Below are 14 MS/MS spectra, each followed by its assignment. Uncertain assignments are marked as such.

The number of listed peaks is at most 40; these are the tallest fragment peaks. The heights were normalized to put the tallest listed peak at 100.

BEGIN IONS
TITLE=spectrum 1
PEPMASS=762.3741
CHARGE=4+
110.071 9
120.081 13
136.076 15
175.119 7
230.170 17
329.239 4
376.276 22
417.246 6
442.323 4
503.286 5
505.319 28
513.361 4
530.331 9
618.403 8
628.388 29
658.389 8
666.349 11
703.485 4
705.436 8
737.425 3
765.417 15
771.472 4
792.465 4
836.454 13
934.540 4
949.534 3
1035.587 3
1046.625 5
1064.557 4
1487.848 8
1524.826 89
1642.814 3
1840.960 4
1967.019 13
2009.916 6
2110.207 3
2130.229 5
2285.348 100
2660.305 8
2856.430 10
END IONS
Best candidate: (tmt)-LC(cam)YVALDFEQEM(ox)ATAASSSSLEK(tmt) with a sodium ion in place of a proton (+21.982 Da); the site is not settled
Estimated confidence: 90%
Interpreted peaks: F immonium = 120.08; Y immonium = 136.08; cleaved tag = 230.17; y1+ = 376.28; b2+ = 503.29; y2+ = 505.32; y3+ = 618.40; b3+ = 666.35; y4+ = 705.44; a4+ = 737.43; b4+ = 765.42; y5+ = 792.47; b5+ = 836.45; b6+ = 949.53; b7+ = 1064.56; y14-CH4SO+ = 1642.81; b15+ = 2009.92

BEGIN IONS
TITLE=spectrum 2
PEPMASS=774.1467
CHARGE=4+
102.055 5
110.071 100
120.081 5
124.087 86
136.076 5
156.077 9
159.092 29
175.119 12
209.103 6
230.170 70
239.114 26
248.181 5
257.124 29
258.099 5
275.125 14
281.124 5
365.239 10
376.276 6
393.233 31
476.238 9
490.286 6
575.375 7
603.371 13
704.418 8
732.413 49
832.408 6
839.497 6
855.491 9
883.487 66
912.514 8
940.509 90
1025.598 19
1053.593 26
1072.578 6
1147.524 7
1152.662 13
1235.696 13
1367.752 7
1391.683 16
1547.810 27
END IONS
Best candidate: (tmt)-YPIEHGIITNWDDMEK(tmt)IWHHT
Estimated confidence: 90%
Molecular formula: C137[13C]8H211N33[15N]2O38S
Interpreted peaks: y1-H2O+ = 102.06; H immonium = 110.07; Y immonium = 136.08; W immonium = 159.09; cleaved tag = 230.17; y2-H2O+ = 239.11; y2+ = 257.12; a1+ = 365.24; b1+ = 393.23; b2+ = 490.29; a3+ = 575.38; b3+ = 603.37; a4+ = 704.42; b4+ = 732.41; b8+ = 1152.66; b9-H2O+ = 1235.70; b10+ = 1367.75

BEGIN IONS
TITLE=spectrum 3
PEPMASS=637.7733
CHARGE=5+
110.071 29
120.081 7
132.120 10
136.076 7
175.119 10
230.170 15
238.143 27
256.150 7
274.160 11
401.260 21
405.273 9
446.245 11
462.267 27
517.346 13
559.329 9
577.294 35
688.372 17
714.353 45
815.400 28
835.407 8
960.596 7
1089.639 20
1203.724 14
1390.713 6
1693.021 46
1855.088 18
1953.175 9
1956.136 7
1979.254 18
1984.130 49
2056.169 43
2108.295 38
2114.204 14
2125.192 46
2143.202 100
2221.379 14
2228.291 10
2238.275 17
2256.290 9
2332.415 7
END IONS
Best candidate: (tmt)-TDLEM(ox)QIEGLK(tmt)EELAYLK(tmt)K(tmt) as its M+1 isotope
Estimated confidence: 85%
Other contenders: other [15%]
Molecular formula: C132[13C]16H247N27[15N]4O42S
Interpreted peaks: Y immonium = 136.08; cleaved tag = 230.17; b2+ = 446.25; b3+ = 559.33; b4+ = 688.37; b5+ = 835.41; y11+ = 1979.25; y12+ = 2108.30; y13+ = 2221.38; y14-NH3+ = 2332.42

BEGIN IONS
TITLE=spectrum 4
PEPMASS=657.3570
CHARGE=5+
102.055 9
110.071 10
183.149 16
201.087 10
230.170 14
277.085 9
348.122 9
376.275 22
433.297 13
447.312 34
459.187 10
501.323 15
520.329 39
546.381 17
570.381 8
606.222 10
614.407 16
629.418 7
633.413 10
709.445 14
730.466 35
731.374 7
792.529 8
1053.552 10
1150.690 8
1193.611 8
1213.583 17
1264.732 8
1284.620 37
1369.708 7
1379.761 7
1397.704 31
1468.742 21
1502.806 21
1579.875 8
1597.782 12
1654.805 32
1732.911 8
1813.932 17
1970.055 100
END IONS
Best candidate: (tmt)-TGLIPSNYVAEQAESIDNPLHEAAK(tmt)R as its M+1 isotope
Estimated confidence: 90%
Molecular formula: C138[13C]8H235N37[15N]2O46
Interpreted peaks: E immonium = 102.06; H immonium = 110.07; cleaved tag = 230.17; b3+ = 501.32; b4+ = 614.41; y8+ = 1150.69; y9+ = 1264.73; y10+ = 1379.76; b12+ = 1502.81; y12+ = 1579.88

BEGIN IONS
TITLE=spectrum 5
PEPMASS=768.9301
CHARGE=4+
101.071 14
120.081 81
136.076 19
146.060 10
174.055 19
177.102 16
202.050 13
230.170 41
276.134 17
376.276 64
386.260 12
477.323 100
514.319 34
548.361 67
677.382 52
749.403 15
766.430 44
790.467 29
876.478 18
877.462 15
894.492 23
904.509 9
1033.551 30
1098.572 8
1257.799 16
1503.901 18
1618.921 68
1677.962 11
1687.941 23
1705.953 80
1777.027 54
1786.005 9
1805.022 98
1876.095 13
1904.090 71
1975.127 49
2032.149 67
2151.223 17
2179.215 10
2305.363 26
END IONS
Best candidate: (tmt)-GVQYLNEIK(tmt)DSVVAGFQW(diox)ATK(tmt)
Estimated confidence: 90%
Molecular formula: C132[13C]12H225N30[15N]3O40
Interpreted peaks: Q immonium = 101.07; F immonium = 120.08; Y immonium = 136.08; cleaved tag = 230.17; int FQ = 276.13; y1+ = 376.28; b2+ = 386.26; y2+ = 477.32; b3+ = 514.32; y3+ = 548.36; b4+ = 677.38; y4-NH3+ = 749.40; y4+ = 766.43; b5+ = 790.47; y5-H2O+ = 876.48; y5-NH3+ = 877.46; y5+ = 894.49; b6+ = 904.51; b7+ = 1033.55; y7+ = 1098.57; b9+ = 1503.90; b10+ = 1618.92; a11+ = 1677.96; b11-H2O+ = 1687.94; b11+ = 1705.95; a12+ = 1777.03; b12+ = 1805.02; a13+ = 1876.10; b13+ = 1904.09; b14+ = 1975.13; b15+ = 2032.15; a16+ = 2151.22; b16+ = 2179.22

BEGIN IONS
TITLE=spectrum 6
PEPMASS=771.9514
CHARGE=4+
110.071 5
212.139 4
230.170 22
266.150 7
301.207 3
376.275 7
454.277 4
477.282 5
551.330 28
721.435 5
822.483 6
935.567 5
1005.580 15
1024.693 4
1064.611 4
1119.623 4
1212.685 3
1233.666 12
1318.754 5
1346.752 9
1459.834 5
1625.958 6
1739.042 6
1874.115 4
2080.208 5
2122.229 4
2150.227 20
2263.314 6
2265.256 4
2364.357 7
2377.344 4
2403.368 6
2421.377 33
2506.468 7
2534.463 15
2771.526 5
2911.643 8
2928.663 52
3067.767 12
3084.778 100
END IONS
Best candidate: (tmt)-AMTK(tmt)DNNLLGK(tmt)FELTGIPPAPR(me)
Estimated confidence: 85%
Other contenders: other [15%]
Molecular formula: C131[13C]12H237N32[15N]3O37S
Interpreted peaks: cleaved tag = 230.17; int PPA = 266.15; b1+ = 301.21; y4+ = 454.28; y5+ = 551.33; y7+ = 721.44; y8+ = 822.48; y9+ = 935.57; b5+ = 1005.58; y10+ = 1064.61; b6+ = 1119.62; b7+ = 1233.67; y20-NH3++ = 1318.75; b8+ = 1346.75; b9+ = 1459.83; y13+ = 1625.96; y14+ = 1739.04; b11+ = 1874.12; y17+ = 2080.21; a13+ = 2122.23; b13+ = 2150.23; b14+ = 2263.31; b15+ = 2364.36; b16-H2O+ = 2403.37; b16+ = 2421.38; a17+ = 2506.47; b17+ = 2534.46; precursor+ = 3084.78

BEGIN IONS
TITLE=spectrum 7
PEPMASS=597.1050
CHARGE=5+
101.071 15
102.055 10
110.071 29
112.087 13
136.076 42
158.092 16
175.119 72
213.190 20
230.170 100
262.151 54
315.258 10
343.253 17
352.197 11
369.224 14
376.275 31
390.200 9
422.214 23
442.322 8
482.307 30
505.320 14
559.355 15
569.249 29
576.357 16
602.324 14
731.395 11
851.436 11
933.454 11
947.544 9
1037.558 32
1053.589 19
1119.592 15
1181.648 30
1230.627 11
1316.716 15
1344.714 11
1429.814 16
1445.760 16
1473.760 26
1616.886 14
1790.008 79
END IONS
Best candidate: HQGVM(ox)VGMGQK(tmt)DSYVGDEAQSK(tmt)R
Estimated confidence: 55%
Other contenders: other [45%]
Interpreted peaks: Q immonium = 101.07; E immonium = 102.06; H immonium = 110.07; R-NH3 immonium = 112.09; Y immonium = 136.08; y1-NH3+ = 158.09; y1+ = 175.12; cleaved tag = 230.17; b4+ = 422.21; b5+ = 569.25; y6+ = 947.54; y8+ = 1119.59

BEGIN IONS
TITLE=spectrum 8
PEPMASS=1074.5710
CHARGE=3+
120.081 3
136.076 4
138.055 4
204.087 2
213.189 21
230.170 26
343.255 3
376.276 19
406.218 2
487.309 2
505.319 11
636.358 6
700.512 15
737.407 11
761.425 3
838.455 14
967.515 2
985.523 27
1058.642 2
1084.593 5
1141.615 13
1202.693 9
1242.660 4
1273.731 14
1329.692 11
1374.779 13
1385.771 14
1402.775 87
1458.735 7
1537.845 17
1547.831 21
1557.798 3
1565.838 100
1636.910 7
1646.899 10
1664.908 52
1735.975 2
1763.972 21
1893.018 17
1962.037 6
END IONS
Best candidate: (tmt)-IK(tmt)W(ox)GDAGAEYVVESTGVFTTMEK(tmt)
Estimated confidence: 45%
Other contenders: other [55%]
Interpreted peaks: F immonium = 120.08; Y immonium = 136.08; cleaved tag = 230.17; b1+ = 343.26; y1+ = 376.28; y2-H2O+ = 487.31; y2+ = 505.32; y3+ = 636.36; b2+ = 700.51; y4+ = 737.41; y5+ = 838.46; y6-H2O+ = 967.52; y6+ = 985.52; y7+ = 1084.59; y8+ = 1141.62; b7+ = 1202.69; y9+ = 1242.66; b8+ = 1273.73; y10+ = 1329.69; a9+ = 1374.78; b9+ = 1402.78; y11+ = 1458.74; a10+ = 1537.85; b10-H2O+ = 1547.83; y12+ = 1557.80; b10+ = 1565.84; a11+ = 1636.91; b11-H2O+ = 1646.90; b11+ = 1664.91; a12+ = 1735.98; b12+ = 1763.97; b13+ = 1893.02; b14-H2O+ = 1962.04

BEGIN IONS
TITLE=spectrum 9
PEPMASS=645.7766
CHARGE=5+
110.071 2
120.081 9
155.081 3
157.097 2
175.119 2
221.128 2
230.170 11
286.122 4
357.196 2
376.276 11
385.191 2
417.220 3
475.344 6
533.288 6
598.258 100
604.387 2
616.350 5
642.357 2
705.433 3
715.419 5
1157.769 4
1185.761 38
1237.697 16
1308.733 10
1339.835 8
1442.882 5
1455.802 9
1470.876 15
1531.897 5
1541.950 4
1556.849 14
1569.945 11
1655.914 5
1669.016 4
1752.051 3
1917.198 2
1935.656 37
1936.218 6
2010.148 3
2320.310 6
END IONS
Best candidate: no peptide assigned

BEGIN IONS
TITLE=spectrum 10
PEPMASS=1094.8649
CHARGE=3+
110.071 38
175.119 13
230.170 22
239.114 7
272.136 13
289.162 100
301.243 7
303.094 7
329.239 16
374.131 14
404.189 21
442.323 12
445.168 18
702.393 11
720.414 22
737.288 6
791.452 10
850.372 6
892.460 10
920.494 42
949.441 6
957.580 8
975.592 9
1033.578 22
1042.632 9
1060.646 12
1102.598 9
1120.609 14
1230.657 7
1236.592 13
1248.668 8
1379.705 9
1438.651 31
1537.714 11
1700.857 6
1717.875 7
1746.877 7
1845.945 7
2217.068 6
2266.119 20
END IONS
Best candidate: (tmt)-VLYDAELSQMQTHVSDTSVVLSMDN(deam)NR
Estimated confidence: 99%
Molecular formula: C135[13C]4H225N36[15N]O50S2
Interpreted peaks: H immonium = 110.07; y1+ = 175.12; cleaved tag = 230.17; int TH = 239.11; y2-NH3+ = 272.14; y2+ = 289.16; a1+ = 301.24; b1+ = 329.24; y3+ = 404.19; b2+ = 442.32; b4+ = 720.41; y6+ = 737.29; b5+ = 791.45; y7+ = 850.37; b6+ = 920.49; y8+ = 949.44; b7+ = 1033.58; b8-H2O+ = 1102.60; b8+ = 1120.61; b9-H2O+ = 1230.66; y11+ = 1236.59; b9+ = 1248.67; b10+ = 1379.71; y13+ = 1438.65; y14+ = 1537.71; b18-H2O+ = 2217.07

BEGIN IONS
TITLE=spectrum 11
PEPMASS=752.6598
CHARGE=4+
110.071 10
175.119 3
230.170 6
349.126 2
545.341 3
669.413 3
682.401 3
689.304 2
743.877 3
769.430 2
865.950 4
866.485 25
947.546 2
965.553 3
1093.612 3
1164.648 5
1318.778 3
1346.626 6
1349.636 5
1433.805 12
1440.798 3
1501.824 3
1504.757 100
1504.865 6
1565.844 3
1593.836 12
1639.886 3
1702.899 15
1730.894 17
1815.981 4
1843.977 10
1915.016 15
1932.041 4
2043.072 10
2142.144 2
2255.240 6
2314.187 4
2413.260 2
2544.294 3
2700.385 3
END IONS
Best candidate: (tmt)-KPVDEYK(tmt)DC(cam)HLAQVPSHTVVAR
Estimated confidence: 95%
Molecular formula: C127[13C]8H217N35[15N]2O38S
Interpreted peaks: H immonium = 110.07; y1+ = 175.12; cleaved tag = 230.17; y5+ = 545.34; b4+ = 669.41; y6+ = 682.40; y7+ = 769.43; b10++ = 865.95; y8+ = 866.49; y9-H2O+ = 947.55; y9+ = 965.55; y10+ = 1093.61; y11+ = 1164.65; b7+ = 1318.78; b8+ = 1433.81; a9+ = 1565.84; b9+ = 1593.84; a10+ = 1702.90; b10+ = 1730.89; a11+ = 1815.98; b11+ = 1843.98; b12+ = 1915.02; b13+ = 2043.07; b14+ = 2142.14

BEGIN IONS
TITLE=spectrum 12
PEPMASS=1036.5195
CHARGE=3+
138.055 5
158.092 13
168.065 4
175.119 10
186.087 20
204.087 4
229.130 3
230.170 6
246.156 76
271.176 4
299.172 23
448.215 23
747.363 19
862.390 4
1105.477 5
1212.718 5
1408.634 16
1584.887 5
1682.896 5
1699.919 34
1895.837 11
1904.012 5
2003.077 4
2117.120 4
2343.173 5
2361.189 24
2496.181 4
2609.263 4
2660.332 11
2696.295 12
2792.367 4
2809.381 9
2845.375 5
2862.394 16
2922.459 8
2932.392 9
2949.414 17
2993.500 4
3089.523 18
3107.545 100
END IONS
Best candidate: NALLSLAK(tmt)GDRSEDFGVNEDLADSDAR
Estimated confidence: 99%
Molecular formula: C127[13C]4H212N37[15N]O49
Interpreted peaks: a2+ = 158.09; y1+ = 175.12; b2+ = 186.09; y2-NH3+ = 229.13; cleaved tag = 230.17; y2+ = 246.16; a3+ = 271.18; b3+ = 299.17; y4+ = 448.22; y7+ = 747.36; y8+ = 862.39; y10+ = 1105.48; b10+ = 1212.72; y13+ = 1408.63; b13+ = 1584.89; b14-NH3+ = 1682.90; b14+ = 1699.92; y17+ = 1895.84; b16+ = 1904.01; b17+ = 2003.08; b18+ = 2117.12; b20-H2O+ = 2343.17; b20+ = 2361.19; y21+ = 2496.18; y22+ = 2609.26; b23+ = 2660.33; y23+ = 2696.30; y24-NH3+ = 2792.37; y24+ = 2809.38; b25-NH3+ = 2845.38; b25+ = 2862.39; y25+ = 2922.46; y26+ = 2993.50; precursor+ = 3107.55

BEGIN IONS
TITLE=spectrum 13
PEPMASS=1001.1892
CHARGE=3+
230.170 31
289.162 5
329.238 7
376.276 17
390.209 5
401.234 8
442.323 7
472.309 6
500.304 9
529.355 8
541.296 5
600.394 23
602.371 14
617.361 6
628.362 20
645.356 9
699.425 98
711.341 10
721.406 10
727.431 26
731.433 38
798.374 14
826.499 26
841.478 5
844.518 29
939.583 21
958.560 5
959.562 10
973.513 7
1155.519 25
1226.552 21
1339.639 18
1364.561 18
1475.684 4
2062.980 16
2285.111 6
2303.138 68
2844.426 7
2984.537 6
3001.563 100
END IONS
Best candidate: (tmt)-GNVQVVIPFLTESYSSSQDPPEK(tmt), carrying a sodium ion in place of a proton (+21.982 Da) at an undetermined site
Estimated confidence: 40%
Other contenders: other [60%]
Interpreted peaks: cleaved tag = 230.17; y1+ = 376.28; b2+ = 401.23; a3+ = 472.31; b3+ = 500.30; y3+ = 602.37; b4+ = 628.36; y4+ = 699.43; b5+ = 727.43; b6+ = 826.50; b7+ = 939.58; y16+ = 2062.98; b19-H2O+ = 2285.11; b19+ = 2303.14; precursor+ = 3001.56

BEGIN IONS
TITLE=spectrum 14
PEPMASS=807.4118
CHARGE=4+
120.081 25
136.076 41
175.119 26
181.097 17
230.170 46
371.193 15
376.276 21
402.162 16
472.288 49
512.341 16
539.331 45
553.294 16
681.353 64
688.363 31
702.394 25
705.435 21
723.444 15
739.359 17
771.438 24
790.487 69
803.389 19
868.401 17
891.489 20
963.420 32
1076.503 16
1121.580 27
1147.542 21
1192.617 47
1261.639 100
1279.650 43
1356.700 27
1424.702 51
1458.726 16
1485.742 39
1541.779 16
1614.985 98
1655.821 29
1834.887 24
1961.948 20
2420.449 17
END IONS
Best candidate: (tmt)-ADHQPLTEASYVNLPTIALC(cam)N(deam)TDSPLR
Estimated confidence: 99%
Molecular formula: C137[13C]4H225N36[15N]O47S
Interpreted peaks: Y immonium = 136.08; y1+ = 175.12; cleaved tag = 230.17; y4+ = 472.29; b3+ = 553.29; b4+ = 681.35; y6+ = 688.36; y7+ = 803.39; b6+ = 891.49; y8+ = 963.42; y9+ = 1076.50; b8+ = 1121.58; y10+ = 1147.54; b9+ = 1192.62; b10-H2O+ = 1261.64; b10+ = 1279.65; b11-H2O+ = 1424.70; y13+ = 1458.73; b12+ = 1541.78; b13+ = 1655.82

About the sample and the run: Sample from Homo sapiens. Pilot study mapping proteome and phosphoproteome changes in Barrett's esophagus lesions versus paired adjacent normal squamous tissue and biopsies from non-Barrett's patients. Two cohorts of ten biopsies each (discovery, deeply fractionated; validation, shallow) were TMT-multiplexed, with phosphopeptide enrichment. The protein sample was treated with trypsin for digestion. The measurements were made on Q Exactive HF-X. Fragment peaks have been charge-reduced to 1+ wherever their charge could be determined.